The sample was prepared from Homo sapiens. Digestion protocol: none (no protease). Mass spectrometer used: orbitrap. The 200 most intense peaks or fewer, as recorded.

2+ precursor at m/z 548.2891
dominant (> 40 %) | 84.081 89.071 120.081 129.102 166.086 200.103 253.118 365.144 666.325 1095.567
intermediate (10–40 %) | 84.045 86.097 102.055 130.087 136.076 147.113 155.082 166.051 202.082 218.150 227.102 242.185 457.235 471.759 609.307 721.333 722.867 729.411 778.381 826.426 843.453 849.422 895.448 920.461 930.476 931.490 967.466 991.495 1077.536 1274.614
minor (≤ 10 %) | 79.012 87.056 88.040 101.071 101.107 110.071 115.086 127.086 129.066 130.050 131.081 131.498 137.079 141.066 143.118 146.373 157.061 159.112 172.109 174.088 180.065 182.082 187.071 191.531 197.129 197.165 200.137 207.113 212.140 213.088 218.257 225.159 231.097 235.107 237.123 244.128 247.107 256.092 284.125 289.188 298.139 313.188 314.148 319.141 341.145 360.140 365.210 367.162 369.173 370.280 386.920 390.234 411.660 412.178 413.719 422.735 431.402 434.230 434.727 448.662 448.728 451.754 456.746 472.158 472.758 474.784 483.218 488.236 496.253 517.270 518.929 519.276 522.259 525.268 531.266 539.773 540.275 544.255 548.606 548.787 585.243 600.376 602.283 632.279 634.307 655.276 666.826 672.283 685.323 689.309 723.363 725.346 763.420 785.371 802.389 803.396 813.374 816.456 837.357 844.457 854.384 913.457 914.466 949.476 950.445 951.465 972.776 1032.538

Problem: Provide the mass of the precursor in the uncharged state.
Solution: 1094.564 Da, obtained as 2 × (m/z − 1.00728).

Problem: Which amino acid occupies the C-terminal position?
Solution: That is phenylalanine (F).

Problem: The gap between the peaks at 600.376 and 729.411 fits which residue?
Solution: Spacing 129.035 -> glutamate (E), residue mass 129.043.

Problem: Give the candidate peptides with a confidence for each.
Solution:
1) KLKTEENSF	99%

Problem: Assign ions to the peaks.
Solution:
84.045: imm E-H2O
84.081: imm K-NH3
86.097: imm L/I
87.056: imm N
101.107: a_1
102.055: imm E
120.081: imm F
166.086: y_1
225.159: b_2-NH3
235.107: y_2-H2O
242.185: b_2
253.118: y_2
360.140: int. TEE
365.210: b_6^2
367.162: y_3
370.280: b_3
413.719: b_7-NH3^2
456.746: b_8-H2O^2
457.235: b_8-NH3^2
488.236: int. KTEE
539.773: parent-NH3^2
540.275: parent-NH3^2+i
600.376: b_5
729.411: b_6
826.426: b_7-NH3
837.357: y_7-NH3
843.453: b_7
844.457: b_7+i
854.384: y_7
913.457: b_8-NH3
914.466: b_8-NH3+i
930.476: b_8
950.445: y_8-NH3
967.466: y_8
1095.567: parent

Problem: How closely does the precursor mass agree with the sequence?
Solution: Against the calculated m/z of 548.2877, the error is +2.6 ppm.

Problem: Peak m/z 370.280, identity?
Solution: The ion b_3 gives the peak at m/z 370.280; it corresponds to the first 3 residues (KLK), charge 1+.

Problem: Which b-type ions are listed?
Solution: b2, b3, b5, b6, b7 and b8.